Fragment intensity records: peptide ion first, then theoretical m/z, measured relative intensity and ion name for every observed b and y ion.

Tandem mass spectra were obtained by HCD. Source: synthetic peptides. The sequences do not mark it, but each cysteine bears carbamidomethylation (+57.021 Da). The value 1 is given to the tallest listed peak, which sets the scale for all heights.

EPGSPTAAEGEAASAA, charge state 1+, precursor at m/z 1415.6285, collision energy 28
227.103 (0.043) "b2"
248.124 (0.043) "y3"
371.156 (0.043) "b4"
390.198 (0.064) "y5"
468.209 (0.043) "b5"
569.257 (0.128) "b6"
576.262 (0.128) "y7"
640.294 (0.404) "b7"
705.305 (0.277) "y8"
711.331 (0.787) "b8"
776.342 (0.362) "y9"
840.373 (0.617) "b9"
847.379 (0.128) "y10"
897.395 (0.319) "b10"
1026.438 (0.617) "b11"
1045.480 (1.000) "y12"
1097.475 (0.660) "b12"
1132.512 (0.234) "y13"
1168.512 (0.851) "b13"
1189.533 (0.213) "y14"
1255.544 (0.383) "b14"
1286.586 (0.234) "y15"
1326.581 (0.362) "b15"

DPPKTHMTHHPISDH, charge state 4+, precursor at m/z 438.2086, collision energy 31
104.051 (0.010) "M immonium"
156.077 (0.410) "y1"
213.087 (0.110) "b2"
271.104 (0.100) "y2"
284.640 (0.890) "y5^2"
338.674 (0.010) "b6^2"
353.169 (0.230) "y6^2"
358.136 (0.340) "y3"
358.831 (0.020) "y9^3"
404.517 (0.030) "y10^3"
421.699 (0.050) "y7^2"
438.200 (0.060) "y11^3"
454.718 (0.010) "b8^2"
471.220 (0.200) "y4"
480.898 (0.080) "y12^3"
493.910 (0.040) "b13^3"
513.249 (1.000) "y13^3"
523.248 (0.020) "b9^2"
532.253 (0.020) "b14^3"
537.743 (0.100) "y9^2"
545.600 (0.100) "y14^3"
568.273 (0.670) "y5"
606.272 (0.080) "y10^2"
656.796 (0.190) "y11^2"
705.331 (0.060) "y6"
720.844 (0.040) "y12^2"
769.370 (0.020) "y13^2"
842.390 (0.010) "y7"
943.438 (0.020) "y8"
1074.479 (0.020) "y9"

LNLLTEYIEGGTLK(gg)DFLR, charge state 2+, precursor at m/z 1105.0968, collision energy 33
175.119 (0.090) "y1"
228.134 (0.720) "b2"
341.218 (0.590) "b3"
435.271 (0.250) "y3"
550.298 (0.130) "y4"
555.350 (0.070) "b5"
684.393 (0.080) "b6"
792.436 (0.130) "y5"
847.456 (0.070) "b7"
878.449 (0.030) "y14^2"
905.520 (0.080) "y6"
960.540 (0.030) "b8"
1006.568 (0.100) "y7"
1063.589 (0.200) "y8"
1120.611 (0.860) "y9"
1249.654 (1.000) "y10"
1362.738 (0.700) "y11"
1525.801 (0.510) "y12"
1654.844 (0.260) "y13"
1755.891 (0.370) "y14"
1868.975 (0.050) "y15"

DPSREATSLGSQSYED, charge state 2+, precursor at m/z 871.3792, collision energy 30
134.045 (0.092) "y1"
213.087 (0.057) "b2"
263.087 (0.448) "y2"
300.119 (0.057) "b3"
426.151 (0.253) "y3"
456.220 (0.115) "b4"
479.235 (0.057) "b9^2"
507.746 (0.184) "b10^2"
513.183 (0.138) "y4"
551.262 (0.149) "b11^2"
585.263 (0.138) "b5"
615.291 (0.103) "b12^2"
656.300 (0.379) "b6"
658.807 (0.368) "b13^2"
728.273 (0.023) "y6"
740.339 (0.069) "b14^2"
757.348 (0.471) "b7"
765.339 (0.034) "y14^2"
785.295 (0.080) "y7"
804.860 (0.046) "b15^2"
844.380 (0.425) "b8"
898.379 (0.057) "y8"
957.464 (1.000) "b9"
985.411 (0.034) "y9"
1014.485 (0.425) "b10"
1101.517 (0.379) "b11"
1229.576 (0.552) "b12"
1316.608 (0.425) "b13"
1442.639 (0.034) "y13"
1479.671 (0.172) "b14"
1529.671 (0.023) "y14"

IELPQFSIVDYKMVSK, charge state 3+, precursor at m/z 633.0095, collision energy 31
147.113 (0.060) "y1"
234.145 (0.110) "y2"
243.134 (1.000) "b2"
333.213 (0.040) "y3"
356.218 (0.070) "b3"
378.210 (0.070) "y6^2"
435.723 (0.010) "y7^2"
464.254 (0.090) "y4"
485.257 (0.020) "y8^2"
585.315 (0.020) "y10^2"
592.349 (0.050) "y5"
658.850 (0.060) "y11^2"
722.879 (0.080) "y12^2"
755.412 (0.120) "y6"
771.405 (0.760) "y13^2"
827.947 (0.240) "y14^2"
870.439 (0.180) "y7"
969.507 (0.200) "y8"
1082.591 (0.080) "y9"
1169.623 (0.160) "y10"
1316.692 (0.190) "y11"
1444.750 (0.030) "y12"

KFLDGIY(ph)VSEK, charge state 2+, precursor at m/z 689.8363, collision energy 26
147.113 (0.230) "y1"
276.171 (0.240) "b2"
363.187 (0.220) "y3"
389.255 (0.240) "b3"
462.256 (0.100) "y4"
504.282 (0.770) "b4"
552.255 (0.040) "y9^2"
561.303 (0.030) "b5"
625.789 (0.060) "y10^2"
674.387 (0.160) "b6"
705.286 (0.280) "y5"
818.370 (0.070) "y6"
875.391 (1.000) "y7"
917.417 (0.080) "b7"
990.418 (0.620) "y8"
1016.485 (0.130) "b8"
1103.517 (0.800) "b9"
1232.560 (0.230) "b10"
1250.570 (0.610) "y10"

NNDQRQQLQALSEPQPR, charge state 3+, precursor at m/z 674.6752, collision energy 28
175.119 (0.030) "y1"
229.093 (0.130) "b2"
249.145 (0.060) "y4^2"
272.172 (0.100) "y2"
344.120 (0.060) "b3"
378.673 (0.070) "b6^2"
400.230 (0.020) "y3"
413.725 (0.010) "y7^2"
442.702 (0.280) "b7^2"
472.179 (0.020) "b4"
497.283 (0.780) "y4"
499.244 (0.190) "b8^2"
513.272 (0.030) "y9^2"
563.273 (0.250) "b9^2"
598.792 (0.440) "b10^2"
626.326 (0.220) "y5"
628.280 (0.040) "b5"
655.334 (0.030) "b11^2"
698.850 (0.020) "b12^2"
713.358 (1.000) "y6"
756.338 (0.080) "b6"
775.924 (0.070) "y13^2"
826.442 (0.520) "y7"
839.953 (0.150) "y14^2"
884.397 (0.190) "b7"
897.479 (0.900) "y8"
954.488 (0.040) "y16^2"
997.481 (0.200) "b8"
1025.537 (0.300) "y9"
1125.540 (0.060) "b9"
1138.621 (0.060) "y10"
1196.577 (0.060) "b10"

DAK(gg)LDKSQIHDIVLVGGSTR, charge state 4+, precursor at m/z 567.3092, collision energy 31
175.119 (0.030) "y1"
187.071 (0.010) "b2"
276.167 (0.020) "y2"
288.659 (0.040) "y6^2"
363.199 (0.060) "y3"
420.220 (0.150) "y4"
429.209 (0.070) "b3"
455.897 (0.050) "b11^3"
477.242 (1.000) "y5"
493.591 (0.030) "b12^3"
542.293 (0.030) "b4"
576.310 (0.290) "y6"
577.320 (0.070) "y11^2"
625.828 (0.050) "b10^2"
657.320 (0.020) "b5"
683.341 (0.450) "b11^2"
689.394 (0.090) "y7"
739.884 (0.450) "b12^2"
741.407 (0.020) "y14^2"
785.415 (0.010) "b6"
788.462 (0.020) "y8"
789.418 (0.640) "b13^2"
845.960 (0.280) "b14^2"
1000.506 (0.020) "b8"
1113.590 (0.040) "b9"

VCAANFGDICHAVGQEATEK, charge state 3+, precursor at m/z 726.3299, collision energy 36
147.113 (0.550) "y1"
260.106 (1.000) "b2"
276.155 (0.210) "y2"
331.143 (0.480) "b3"
377.203 (0.440) "y3"
402.181 (0.050) "b4"
448.240 (0.330) "y4"
535.267 (0.220) "y10^2"
577.283 (0.250) "y5"
615.283 (0.110) "y11^2"
705.341 (0.110) "y6"
729.338 (0.070) "y13^2"
757.849 (0.280) "y14^2"
762.363 (0.790) "y7"
831.383 (0.250) "y15^2"
861.431 (0.590) "y8"
888.404 (0.190) "y16^2"
932.468 (0.530) "y9"
1039.457 (0.070) "y19^2"
1069.527 (0.410) "y10"
1229.558 (0.250) "y11"
1342.642 (0.070) "y12"
1514.690 (0.190) "y14"

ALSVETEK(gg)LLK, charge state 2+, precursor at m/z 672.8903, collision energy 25
147.113 (0.310) "y1"
185.128 (0.330) "b2"
260.197 (0.180) "y2"
272.160 (0.240) "b3"
371.229 (0.070) "b4"
373.281 (0.060) "y3"
487.779 (0.060) "y7^2"
500.271 (0.080) "b5"
537.314 (0.120) "y8^2"
580.830 (1.000) "y9^2"
615.419 (0.090) "y4"
637.372 (0.220) "y10^2"
744.461 (0.120) "y5"
845.509 (0.510) "y6"
974.552 (0.980) "y7"
1073.620 (0.250) "y8"
1085.584 (0.080) "b9"
1160.652 (0.720) "y9"
1198.668 (0.170) "b10"

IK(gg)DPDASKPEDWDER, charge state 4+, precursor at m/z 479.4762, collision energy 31
175.119 (0.170) "y1"
236.132 (0.080) "b3^2"
304.162 (0.800) "y2"
342.172 (0.060) "b5^2"
356.229 (0.130) "b2"
419.188 (0.480) "y3"
471.256 (0.460) "b3"
473.699 (0.220) "y7^2"
482.216 (0.160) "y12^3"
537.746 (0.160) "y8^2"
568.309 (0.030) "b4"
581.262 (0.130) "y9^2"
605.268 (0.200) "y4"
616.781 (0.270) "y10^2"
655.815 (0.110) "b11^2"
674.294 (0.280) "y11^2"
683.336 (0.160) "b5"
720.295 (0.120) "y5"
722.821 (0.270) "y12^2"
754.373 (0.040) "b6"
780.334 (0.070) "y13^2"
849.337 (0.070) "y6"
946.390 (1.000) "y7"

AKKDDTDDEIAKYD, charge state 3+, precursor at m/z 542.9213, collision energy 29
134.045 (0.100) "y1"
200.139 (0.430) "b2"
279.648 (0.030) "b5^2"
297.108 (0.270) "y2"
305.166 (0.110) "y5^2"
330.172 (0.050) "b6^2"
387.685 (0.330) "b7^2"
425.203 (0.320) "y3"
427.201 (0.030) "y7^2"
443.261 (0.040) "b4"
445.199 (0.480) "b8^2"
496.240 (1.000) "y4"
509.720 (0.370) "b9^2"
558.288 (0.090) "b5"
566.262 (0.100) "b10^2"
601.780 (0.040) "b11^2"
609.324 (0.480) "y5"
659.336 (0.080) "b6"
665.828 (0.060) "b12^2"
714.312 (0.130) "y12^2"
738.367 (0.170) "y6"
747.360 (0.060) "b13^2"
774.363 (0.120) "b7"
778.360 (0.040) "y13^2"
853.394 (0.110) "y7"
889.390 (0.150) "b8"
968.421 (0.020) "y8"
1018.432 (0.350) "b9"
1131.516 (0.040) "b10"
1202.554 (0.060) "b11"